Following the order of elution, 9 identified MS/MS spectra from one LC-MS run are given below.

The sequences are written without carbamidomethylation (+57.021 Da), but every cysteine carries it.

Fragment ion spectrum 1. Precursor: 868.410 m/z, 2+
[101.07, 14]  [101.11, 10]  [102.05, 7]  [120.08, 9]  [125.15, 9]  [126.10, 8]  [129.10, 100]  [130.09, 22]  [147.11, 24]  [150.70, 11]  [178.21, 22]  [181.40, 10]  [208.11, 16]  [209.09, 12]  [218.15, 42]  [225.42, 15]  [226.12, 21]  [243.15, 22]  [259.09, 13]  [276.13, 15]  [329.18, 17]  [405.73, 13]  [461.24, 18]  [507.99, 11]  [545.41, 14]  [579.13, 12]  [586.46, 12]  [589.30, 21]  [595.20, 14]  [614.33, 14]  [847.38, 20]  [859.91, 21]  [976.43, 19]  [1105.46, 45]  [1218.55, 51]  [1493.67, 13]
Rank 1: KNFQLEEEEQNEAK
Conf.: 99%
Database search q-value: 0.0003; Observed mass: 1734.805 Da
Fragment ions: 101.07: Q immonium; 101.11: a_1; 102.05: E immonium; 120.08: F immonium; 129.10: y_1-H2O; 130.09: y_1-NH3; 147.11: y_1; 218.15: y_2; 226.12: b_2-NH3; 243.15: b_2; 259.09: EE internal; 276.13: FQ internal; 329.18: y_3-H2O; 461.24: y_4; 589.30: y_5; 614.33: b_5-NH3; 847.38: y_7; 859.91: precursor-NH3^2; 976.43: y_8; 1105.46: y_9; 1218.55: y_10; 1493.67: y_12

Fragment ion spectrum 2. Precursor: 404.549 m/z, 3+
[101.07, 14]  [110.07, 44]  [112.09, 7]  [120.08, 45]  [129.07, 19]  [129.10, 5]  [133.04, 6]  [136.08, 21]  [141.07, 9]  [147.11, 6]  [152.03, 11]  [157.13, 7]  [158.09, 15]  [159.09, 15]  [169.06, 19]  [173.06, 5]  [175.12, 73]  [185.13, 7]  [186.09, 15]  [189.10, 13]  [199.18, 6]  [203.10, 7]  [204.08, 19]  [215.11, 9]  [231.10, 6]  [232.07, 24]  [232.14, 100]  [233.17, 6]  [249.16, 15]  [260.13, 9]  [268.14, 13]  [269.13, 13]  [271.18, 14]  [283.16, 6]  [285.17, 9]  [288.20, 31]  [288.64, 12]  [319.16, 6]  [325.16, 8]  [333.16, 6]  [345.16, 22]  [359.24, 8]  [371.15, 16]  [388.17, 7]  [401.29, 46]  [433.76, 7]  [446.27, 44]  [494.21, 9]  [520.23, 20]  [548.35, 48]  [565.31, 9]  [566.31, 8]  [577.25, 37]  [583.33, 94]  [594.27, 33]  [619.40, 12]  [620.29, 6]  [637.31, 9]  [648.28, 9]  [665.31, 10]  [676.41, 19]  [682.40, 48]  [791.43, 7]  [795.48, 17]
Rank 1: GQCALVHSALR
Conf.: 99%
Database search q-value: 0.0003; Observed mass: 1210.625 Da
Fragment ions: 101.07: Q immonium; 110.07: H immonium; 112.09: R-NH3 immonium; 133.04: C(cam) immonium; 158.09: a_2; 169.06: b_2-NH3; 175.12: y_1; 186.09: b_2; 271.18: y_2-NH3; 283.16: y_5-H2O^2; 288.20: y_2; 345.16: CAL internal; 359.24: y_3; 433.76: y_8^2; 446.27: y_4; 565.31: y_5-H2O; 566.31: y_5-NH3; 583.33: y_5; 682.40: y_6; 795.48: y_7
Looks chimeric with: QRHDGAFLIR, charge 3, m/z 404.89; its peaks: 285.17: b_2; 401.29: y_3; 548.35: y_4; 594.27: b_5; 665.31: b_6; 676.41: y_6

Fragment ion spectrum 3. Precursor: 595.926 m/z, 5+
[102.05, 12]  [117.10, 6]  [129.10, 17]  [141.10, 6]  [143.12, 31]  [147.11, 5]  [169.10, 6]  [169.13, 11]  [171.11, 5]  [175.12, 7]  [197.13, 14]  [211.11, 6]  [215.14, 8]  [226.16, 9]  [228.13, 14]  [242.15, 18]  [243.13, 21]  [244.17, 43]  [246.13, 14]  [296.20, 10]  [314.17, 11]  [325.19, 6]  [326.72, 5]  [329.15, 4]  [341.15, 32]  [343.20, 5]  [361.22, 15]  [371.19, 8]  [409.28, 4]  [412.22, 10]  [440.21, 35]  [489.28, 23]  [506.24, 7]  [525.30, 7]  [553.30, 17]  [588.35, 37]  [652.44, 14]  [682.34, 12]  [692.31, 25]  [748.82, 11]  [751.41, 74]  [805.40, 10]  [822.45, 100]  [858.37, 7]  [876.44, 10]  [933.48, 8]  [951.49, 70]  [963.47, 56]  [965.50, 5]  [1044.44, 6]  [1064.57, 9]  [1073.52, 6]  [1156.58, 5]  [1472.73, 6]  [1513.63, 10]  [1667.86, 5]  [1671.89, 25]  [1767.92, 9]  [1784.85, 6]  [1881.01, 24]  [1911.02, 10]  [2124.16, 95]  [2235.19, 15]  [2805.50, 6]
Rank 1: GLPAGDVLEPVQKPHEGPGEMGKPVVIPK
Conf.: 90%
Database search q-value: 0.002; Observed mass: 2974.594 Da
Fragment ions: 102.05: E immonium; 129.10: y_1-H2O; 143.12: a_2; 147.11: y_1; 171.11: b_2; 226.16: y_2-H2O; 244.17: y_2; 296.20: PVV internal; 325.19: PVQ internal; 326.72: y_6^2; 341.15: PAGD internal; 409.28: PVVI internal; 440.21: PAGDV internal; 553.30: PAGDVL internal; 652.44: y_6; 1667.86: b_16; 1671.89: y_16; 1911.02: y_18-NH3; 2124.16: y_20; 2235.19: y_21-H2O; 2805.50: y_27

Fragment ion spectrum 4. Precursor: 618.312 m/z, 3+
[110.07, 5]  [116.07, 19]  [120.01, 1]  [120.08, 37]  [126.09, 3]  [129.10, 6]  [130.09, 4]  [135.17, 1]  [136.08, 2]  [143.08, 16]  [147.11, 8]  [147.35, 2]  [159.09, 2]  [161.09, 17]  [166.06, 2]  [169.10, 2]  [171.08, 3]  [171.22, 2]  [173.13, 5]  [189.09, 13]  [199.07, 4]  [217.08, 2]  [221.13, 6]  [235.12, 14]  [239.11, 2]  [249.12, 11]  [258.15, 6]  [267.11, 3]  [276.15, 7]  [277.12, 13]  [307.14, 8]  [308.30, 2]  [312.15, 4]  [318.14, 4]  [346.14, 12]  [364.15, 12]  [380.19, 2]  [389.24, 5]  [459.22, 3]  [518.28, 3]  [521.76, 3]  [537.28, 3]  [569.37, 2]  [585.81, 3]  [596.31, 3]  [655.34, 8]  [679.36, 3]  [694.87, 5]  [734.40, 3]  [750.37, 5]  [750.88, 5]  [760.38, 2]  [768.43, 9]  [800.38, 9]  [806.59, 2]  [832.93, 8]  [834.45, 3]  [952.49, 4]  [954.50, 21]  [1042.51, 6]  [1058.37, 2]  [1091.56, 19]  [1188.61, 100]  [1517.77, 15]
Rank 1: STFESIPHWIHEIEK
Conf.: 99%
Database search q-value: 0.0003; Observed mass: 1851.914 Da
Fragment ions: 110.07: H immonium; 120.08: F immonium; 129.10: y_1-H2O; 130.09: y_1-NH3; 147.11: y_1; 159.09: W immonium; 161.09: a_2; 171.08: b_2-H2O; 189.09: b_2; 199.07: ES-H2O internal; 217.08: ES internal; 221.13: TF-CO internal; 235.12: PH internal; 239.11: HE-CO internal; 249.12: TF internal; 258.15: y_2-H2O; 267.11: HE internal; 276.15: y_2; 277.12: FE internal; 318.14: b_3-H2O; 346.14: FES-H2O internal; 364.15: FES internal; 389.24: y_3; 518.28: y_4; 537.28: y_8-H2O^2; 585.81: y_9-H2O^2; 655.34: y_5; 694.87: y_11^2; 750.37: y_12-H2O^2; 750.88: y_12-NH3^2; 768.43: y_6; 800.38: PHWIHE internal; 832.93: y_13^2; 954.50: y_7; 1091.56: y_8; 1188.61: y_9; 1517.77: y_12

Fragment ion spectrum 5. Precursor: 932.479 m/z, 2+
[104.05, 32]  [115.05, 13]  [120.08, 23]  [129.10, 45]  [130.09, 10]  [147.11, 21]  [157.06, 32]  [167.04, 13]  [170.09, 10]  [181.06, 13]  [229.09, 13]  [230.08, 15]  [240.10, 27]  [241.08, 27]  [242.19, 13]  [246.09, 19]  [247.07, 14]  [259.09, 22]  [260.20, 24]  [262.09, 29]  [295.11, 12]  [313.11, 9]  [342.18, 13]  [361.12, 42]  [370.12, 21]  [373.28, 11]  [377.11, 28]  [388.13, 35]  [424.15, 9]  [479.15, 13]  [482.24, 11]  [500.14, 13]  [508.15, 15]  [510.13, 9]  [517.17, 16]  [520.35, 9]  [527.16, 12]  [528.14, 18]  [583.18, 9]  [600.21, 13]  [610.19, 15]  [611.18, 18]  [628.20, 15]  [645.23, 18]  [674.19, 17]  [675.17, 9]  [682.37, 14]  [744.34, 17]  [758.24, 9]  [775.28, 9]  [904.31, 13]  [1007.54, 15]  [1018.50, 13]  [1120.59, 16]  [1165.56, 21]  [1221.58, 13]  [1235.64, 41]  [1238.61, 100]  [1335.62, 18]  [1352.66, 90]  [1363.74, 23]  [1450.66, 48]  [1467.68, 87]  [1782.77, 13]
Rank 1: EEELKDIQNMNFLLK
Conf.: 99%
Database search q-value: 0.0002; Observed mass: 1862.943 Da
Fragment ions: 104.05: M immonium; 120.08: F immonium; 129.10: y_1-H2O; 130.09: y_1-NH3; 147.11: y_1; 241.08: b_2-H2O; 242.19: y_2-H2O; 259.09: b_2; 260.20: y_2; 370.12: b_3-H2O; 373.28: y_3; 388.13: b_3; 520.35: y_4; 682.37: y_11^2; 744.34: b_6; 1007.54: y_8; 1235.64: y_10; 1363.74: y_11

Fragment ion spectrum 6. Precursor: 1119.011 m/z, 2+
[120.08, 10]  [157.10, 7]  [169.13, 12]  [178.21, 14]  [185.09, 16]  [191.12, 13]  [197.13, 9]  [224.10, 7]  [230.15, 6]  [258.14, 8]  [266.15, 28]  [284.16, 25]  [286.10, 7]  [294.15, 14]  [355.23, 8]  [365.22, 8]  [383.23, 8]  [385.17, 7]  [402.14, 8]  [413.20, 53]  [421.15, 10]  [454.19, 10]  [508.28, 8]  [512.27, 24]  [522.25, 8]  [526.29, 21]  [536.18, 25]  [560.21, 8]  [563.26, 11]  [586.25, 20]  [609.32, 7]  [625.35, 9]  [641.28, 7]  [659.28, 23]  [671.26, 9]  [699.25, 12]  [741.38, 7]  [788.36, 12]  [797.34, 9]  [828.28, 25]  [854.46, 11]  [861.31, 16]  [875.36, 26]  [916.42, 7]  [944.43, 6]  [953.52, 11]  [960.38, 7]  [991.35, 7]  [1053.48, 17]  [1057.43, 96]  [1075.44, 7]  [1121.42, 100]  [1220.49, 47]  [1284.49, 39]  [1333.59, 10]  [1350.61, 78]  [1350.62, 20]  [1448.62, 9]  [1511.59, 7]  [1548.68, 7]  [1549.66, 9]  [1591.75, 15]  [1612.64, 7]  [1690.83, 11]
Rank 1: VPSVELTNLYPYCDYEM(+15.99)K
Conf.: 99%
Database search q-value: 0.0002; Observed mass: 2236.007 Da
Fragment ions: 169.13: a_2; 197.13: b_2; 230.15: y_2-CH4SO; 266.15: b_3-H2O; 284.16: b_3; 294.15: y_2; 355.23: a_4; 365.22: b_4-H2O; 383.23: b_4; 413.20: PSVE internal; 421.15: PYC internal; 512.27: b_5; 522.25: y_4-CH4SO; 526.29: PSVEL internal; 536.18: PYCD internal; 586.25: y_4; 625.35: b_6; 828.28: PYCDYE internal; 861.31: y_6; 953.52: b_9; 1057.43: y_8-CH4SO; 1121.42: y_8; 1220.49: y_9-CH4SO; 1284.49: y_9

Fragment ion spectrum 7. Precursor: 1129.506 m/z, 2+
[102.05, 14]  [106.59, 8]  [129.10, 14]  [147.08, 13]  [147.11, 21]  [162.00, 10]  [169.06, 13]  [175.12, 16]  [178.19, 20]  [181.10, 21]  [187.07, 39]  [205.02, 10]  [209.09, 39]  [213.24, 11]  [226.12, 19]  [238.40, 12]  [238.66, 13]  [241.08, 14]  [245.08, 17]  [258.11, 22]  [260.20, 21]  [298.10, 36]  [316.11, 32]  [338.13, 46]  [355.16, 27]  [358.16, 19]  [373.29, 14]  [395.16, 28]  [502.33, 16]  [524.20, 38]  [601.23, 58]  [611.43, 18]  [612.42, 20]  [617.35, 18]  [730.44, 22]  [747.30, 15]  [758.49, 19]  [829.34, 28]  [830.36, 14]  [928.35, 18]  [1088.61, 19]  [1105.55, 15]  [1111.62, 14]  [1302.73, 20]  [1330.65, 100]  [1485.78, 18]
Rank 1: EPEGEEQEPQEMDIDEILK
Conf.: 90%
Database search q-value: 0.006; Observed mass: 2256.997 Da
Fragment ions: 102.05: a_1; 129.10: y_1-H2O; 147.11: y_1; 209.09: b_2-H2O; 260.20: y_2; 298.10: EGE-H2O internal; 316.11: EGE internal; 338.13: b_3-H2O; 355.16: QEP internal; 358.16: IDE internal; 395.16: b_4-H2O; 502.33: y_4; 524.20: b_5-H2O; 601.23: PQEMD internal; 617.35: y_5; 730.44: y_6; 928.35: b_8; 1105.55: y_9; 1330.65: y_11

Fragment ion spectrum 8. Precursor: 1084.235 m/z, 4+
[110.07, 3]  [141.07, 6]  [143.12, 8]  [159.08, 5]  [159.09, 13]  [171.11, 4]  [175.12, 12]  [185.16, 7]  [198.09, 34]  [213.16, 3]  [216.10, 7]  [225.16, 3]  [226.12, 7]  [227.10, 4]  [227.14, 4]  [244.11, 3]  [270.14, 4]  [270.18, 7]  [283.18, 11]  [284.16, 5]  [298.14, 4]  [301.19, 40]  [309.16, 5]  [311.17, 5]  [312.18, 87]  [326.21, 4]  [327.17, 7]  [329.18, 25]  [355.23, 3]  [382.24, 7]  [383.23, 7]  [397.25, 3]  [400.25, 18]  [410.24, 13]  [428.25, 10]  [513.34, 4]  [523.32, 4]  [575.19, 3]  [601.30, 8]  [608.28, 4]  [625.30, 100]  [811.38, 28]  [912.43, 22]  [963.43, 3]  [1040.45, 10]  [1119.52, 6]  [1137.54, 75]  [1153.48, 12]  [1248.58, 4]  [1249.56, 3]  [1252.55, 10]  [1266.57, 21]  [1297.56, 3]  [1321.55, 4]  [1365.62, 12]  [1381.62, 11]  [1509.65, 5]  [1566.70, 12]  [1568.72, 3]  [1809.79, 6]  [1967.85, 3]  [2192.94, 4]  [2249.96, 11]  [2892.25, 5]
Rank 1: GTGLVLDGDTSYTYHLVCMGPEASGWGQDEPQTWPTDHR
Conf.: 90%
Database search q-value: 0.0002; Observed mass: 4332.911 Da
Fragment ions: 110.07: H immonium; 141.07: b_2-H2O; 143.12: GL-CO internal; 159.08: b_2; 159.09: W immonium; 171.11: GL internal; 175.12: y_1; 185.16: LV-CO internal; 198.09: b_3-H2O; 213.16: LV internal; 216.10: b_3; 226.12: PQ internal; 227.10: PE internal; 244.11: GW internal; 270.18: GLV internal; 298.14: PEA internal; 301.19: a_4; 309.16: PQT-H2O internal; 311.17: b_4-H2O; 312.18: y_2; 327.17: PQT internal; 329.18: b_4; 400.25: a_5; 410.24: b_5-H2O; 428.25: b_5; 523.32: b_6-H2O; 608.28: y_5-NH3; 625.30: y_5; 811.38: y_6; 912.43: y_7; 1040.45: y_18-NH3^2; 1119.52: b_21^2; 1137.54: y_9; 1248.58: y_10-H2O; 1249.56: y_10-NH3; 1266.57: y_10; 1381.62: y_11; 1509.65: y_12; 1566.70: y_13; 1809.79: y_15; 1967.85: y_17

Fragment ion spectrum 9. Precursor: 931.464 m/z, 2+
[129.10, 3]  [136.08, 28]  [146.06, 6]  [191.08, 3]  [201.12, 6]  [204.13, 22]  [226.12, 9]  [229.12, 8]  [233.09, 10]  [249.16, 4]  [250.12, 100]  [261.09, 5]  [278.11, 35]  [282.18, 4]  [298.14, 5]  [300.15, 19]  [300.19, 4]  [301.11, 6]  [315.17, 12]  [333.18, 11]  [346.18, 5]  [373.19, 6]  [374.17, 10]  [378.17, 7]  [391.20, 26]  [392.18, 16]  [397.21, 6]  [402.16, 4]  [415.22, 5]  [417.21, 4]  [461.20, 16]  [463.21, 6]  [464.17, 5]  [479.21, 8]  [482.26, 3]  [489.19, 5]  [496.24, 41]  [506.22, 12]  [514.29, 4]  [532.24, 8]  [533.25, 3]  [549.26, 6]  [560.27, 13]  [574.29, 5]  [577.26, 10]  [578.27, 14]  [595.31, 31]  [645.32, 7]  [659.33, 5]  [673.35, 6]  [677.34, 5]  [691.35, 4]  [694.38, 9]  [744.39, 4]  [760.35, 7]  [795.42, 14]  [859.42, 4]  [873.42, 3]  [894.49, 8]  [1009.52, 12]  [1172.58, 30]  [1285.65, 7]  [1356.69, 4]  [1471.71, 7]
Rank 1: NYLDAIYDVTVVYEGK
Conf.: 99%
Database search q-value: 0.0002; Observed mass: 1860.913 Da
Fragment ions: 129.10: y_1-H2O; 136.08: Y immonium; 201.12: VT internal; 204.13: y_2; 229.12: LD internal; 250.12: a_2; 261.09: b_2-NH3; 278.11: b_2; 282.18: VTV-H2O internal; 300.15: LDA internal; 300.19: VTV internal; 315.17: y_3-H2O; 333.18: y_3; 373.19: b_3-H2O; 374.17: b_3-NH3; 378.17: YDV internal; 391.20: b_3; 392.18: YLD internal; 415.22: DVTV internal; 479.21: y_4-NH3; 489.19: b_4-NH3; 496.24: y_4; 506.22: b_4; 549.26: a_5; 577.26: b_5; 595.31: y_5; 677.34: y_6-NH3; 694.38: y_6; 795.42: y_7; 894.49: y_8; 1009.52: y_9; 1172.58: y_10; 1356.69: y_12; 1471.71: y_13

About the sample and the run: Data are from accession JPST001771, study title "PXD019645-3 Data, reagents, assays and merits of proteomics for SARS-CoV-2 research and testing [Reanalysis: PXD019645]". Cell lysates digested, peptides fractionated into many fractions (possibly stable isotope labelled), analysed by LC-MS/MS on an Orbitrap Fusion Lumos; reanalysed with MaxQuant. Sample conditions: material: cells. Protein digestion was performed with trypsin. Which instrument? Orbitrap Fusion Lumos.